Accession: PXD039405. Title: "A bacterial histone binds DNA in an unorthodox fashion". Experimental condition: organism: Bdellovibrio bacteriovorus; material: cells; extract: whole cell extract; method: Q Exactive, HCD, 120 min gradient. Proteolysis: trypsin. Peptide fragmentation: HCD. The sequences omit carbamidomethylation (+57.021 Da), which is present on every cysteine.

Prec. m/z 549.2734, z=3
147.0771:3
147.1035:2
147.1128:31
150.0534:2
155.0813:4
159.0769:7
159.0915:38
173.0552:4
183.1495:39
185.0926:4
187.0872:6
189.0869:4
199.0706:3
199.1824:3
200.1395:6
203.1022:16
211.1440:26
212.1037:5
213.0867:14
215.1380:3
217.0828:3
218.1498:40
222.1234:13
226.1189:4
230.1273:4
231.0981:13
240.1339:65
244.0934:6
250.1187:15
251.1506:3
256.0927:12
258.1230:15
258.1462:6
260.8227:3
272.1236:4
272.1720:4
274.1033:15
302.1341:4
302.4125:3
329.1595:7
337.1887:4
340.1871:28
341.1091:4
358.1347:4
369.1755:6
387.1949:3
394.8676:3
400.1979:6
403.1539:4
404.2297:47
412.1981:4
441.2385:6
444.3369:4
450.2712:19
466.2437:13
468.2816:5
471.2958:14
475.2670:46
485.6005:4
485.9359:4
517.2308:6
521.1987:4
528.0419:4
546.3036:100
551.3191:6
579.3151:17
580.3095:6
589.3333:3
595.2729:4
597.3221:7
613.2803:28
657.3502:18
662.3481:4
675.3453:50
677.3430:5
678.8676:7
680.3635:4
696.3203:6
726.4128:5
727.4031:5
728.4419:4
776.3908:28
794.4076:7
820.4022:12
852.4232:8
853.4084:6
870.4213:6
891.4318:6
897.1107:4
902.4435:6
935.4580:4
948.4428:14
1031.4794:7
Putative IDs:
1. EKPLETGDTEAAWAK (99%)
Molecular formula: C72H112N18O26 | Monoisotopic mass: 1644.7995 Da | Mass error: -0.7 ppm | Share of listed intensity explained: 73% | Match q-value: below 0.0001 | Organism: Bdellovibrio bacteriovorus | Observed mass: 1644.798 Da | Residues the ladder does not order: E1-K2, P3-L4, G7-D8
Labelled peaks:
147.11	y1
218.15	y2
404.23	y3
475.27	y4
546.30	y5
675.35	y6
776.39	y7
948.44	y9
258.15	b2
468.28	b4
597.32	b5
870.42	b8
200.14	y2-H2O
1031.48	y10-H2O
240.13	b2-H2O
337.19	b3-H2O
450.27	b4-H2O
579.32	b5-H2O
680.36	b6-H2O
613.28	b12-NH3^2
159.08	internal-TG
173.06	internal-GD
183.15	internal-PL-CO
189.09	internal-DT-CO
199.07	internal-DT-H2O
203.10	internal-ET-CO
211.14	internal-PL
213.09	internal-ET-H2O
217.08	internal-DT
230.13	internal-AW-CO
231.10	internal-ET
256.09	internal-TGD-H2O
258.12	internal-AW
272.12	internal-EAA
274.10	internal-TGD
302.13	internal-TEA
329.16	internal-AAW
340.19	internal-PLE
400.20	internal-AAWA
159.09	imm W